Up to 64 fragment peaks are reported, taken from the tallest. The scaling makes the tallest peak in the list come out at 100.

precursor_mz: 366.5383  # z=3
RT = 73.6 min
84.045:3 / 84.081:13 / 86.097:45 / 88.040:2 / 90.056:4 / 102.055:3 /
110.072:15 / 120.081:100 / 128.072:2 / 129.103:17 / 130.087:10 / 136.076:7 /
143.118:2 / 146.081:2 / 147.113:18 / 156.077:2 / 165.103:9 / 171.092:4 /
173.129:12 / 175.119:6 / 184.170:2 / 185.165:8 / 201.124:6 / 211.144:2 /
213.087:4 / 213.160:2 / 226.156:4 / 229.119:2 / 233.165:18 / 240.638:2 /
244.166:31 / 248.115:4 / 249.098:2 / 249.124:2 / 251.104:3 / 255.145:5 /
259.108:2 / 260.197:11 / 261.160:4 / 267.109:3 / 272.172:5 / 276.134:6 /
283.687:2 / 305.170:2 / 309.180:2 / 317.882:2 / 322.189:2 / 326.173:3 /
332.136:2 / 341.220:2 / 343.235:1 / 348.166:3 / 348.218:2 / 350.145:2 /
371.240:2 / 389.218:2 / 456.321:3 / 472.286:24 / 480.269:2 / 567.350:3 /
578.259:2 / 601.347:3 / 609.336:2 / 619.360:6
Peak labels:
mz,ion
84.05,imm. E-H2O
84.08,imm. K-NH3
86.10,imm. L/I
88.04,imm. D
102.06,imm. E
110.07,imm. H
120.08,imm. F
129.10,y1-H2O
130.09,y1-NH3
147.11,y1
185.17,internal-LV-CO
201.12,internal-VE-CO
213.09,internal-PD
213.16,internal-LV
229.12,internal-VE
233.17,a2
249.10,internal-EH-H2O
260.20,y2
261.16,b2
267.11,internal-EH
305.17,y5++
326.17,internal-PDL
350.15,internal-HPD
609.34,y5
ID: FLVEHPDLK (prob. 70%)
Precursor neutral mass: 1096.593 Da

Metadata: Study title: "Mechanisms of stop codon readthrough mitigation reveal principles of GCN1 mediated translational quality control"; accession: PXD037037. Organisms in this study: Caenorhabditis elegans and Homo sapiens. The digest was prepared with trypsin. Acquired on Q Exactive HF with HCD.